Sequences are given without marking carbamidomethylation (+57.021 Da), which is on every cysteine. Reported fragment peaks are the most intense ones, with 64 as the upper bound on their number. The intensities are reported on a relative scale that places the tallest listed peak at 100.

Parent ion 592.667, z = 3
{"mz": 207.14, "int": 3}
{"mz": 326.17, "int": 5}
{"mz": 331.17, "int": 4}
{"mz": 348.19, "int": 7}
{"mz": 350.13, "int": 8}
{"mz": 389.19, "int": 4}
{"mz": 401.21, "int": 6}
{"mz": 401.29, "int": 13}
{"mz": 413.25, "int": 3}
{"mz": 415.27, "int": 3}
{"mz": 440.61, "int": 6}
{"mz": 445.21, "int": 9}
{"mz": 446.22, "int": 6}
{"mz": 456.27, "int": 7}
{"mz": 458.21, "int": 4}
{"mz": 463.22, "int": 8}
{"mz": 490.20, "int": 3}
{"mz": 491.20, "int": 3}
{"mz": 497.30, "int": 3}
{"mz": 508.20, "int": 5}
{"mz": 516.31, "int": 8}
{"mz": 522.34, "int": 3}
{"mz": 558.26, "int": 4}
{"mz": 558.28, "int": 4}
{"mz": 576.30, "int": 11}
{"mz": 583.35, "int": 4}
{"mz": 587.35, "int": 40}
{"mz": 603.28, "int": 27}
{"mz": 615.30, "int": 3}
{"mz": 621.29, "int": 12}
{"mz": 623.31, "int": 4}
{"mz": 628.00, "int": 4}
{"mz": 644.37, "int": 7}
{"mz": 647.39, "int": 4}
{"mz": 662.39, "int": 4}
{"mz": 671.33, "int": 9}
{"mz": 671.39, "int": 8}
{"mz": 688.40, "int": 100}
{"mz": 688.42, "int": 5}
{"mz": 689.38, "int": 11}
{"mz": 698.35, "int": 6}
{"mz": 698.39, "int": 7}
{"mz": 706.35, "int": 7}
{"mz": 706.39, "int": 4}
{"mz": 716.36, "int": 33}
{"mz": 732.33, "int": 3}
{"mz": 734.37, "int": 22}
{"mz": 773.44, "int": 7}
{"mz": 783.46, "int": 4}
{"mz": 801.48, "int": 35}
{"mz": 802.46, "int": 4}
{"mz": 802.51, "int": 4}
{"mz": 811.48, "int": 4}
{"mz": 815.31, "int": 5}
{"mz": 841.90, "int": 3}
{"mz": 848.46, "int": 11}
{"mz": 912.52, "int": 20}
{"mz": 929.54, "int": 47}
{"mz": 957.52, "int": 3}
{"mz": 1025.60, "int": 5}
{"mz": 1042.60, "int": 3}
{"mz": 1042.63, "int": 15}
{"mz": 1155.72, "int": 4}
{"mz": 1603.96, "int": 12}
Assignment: GTLDSFLIQITADILR
Match probability: 99%
Also possible: nothing close
Elemental formula: C80H134N20O25; Share of listed intensity explained: 64%; Bond coverage: 8 of 15; Order taken from the database: G1-F6, I14-R16
Fragment annotation:
348.19 internal SFL
350.13 internal DSF
401.21 internal ITAD
401.29 y3
456.27 y8-H2O^2
463.22 internal LDSF
516.31 y4
587.35 y5
603.28 b6-H2O
621.29 b6
688.40 y6
716.36 b7-H2O
734.37 b7
801.48 y7
912.52 y8-NH3
929.54 y8
957.52 b9-H2O
1025.60 y9-NH3
1042.63 y9
1155.72 y10

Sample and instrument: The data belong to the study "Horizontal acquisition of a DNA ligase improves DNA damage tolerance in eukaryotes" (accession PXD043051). The sample is from Adineta vaga. Sample conditions: material: whole animal soluble protein extract. Digestion protease: trypsin. MS instrument: timsTOF Pro.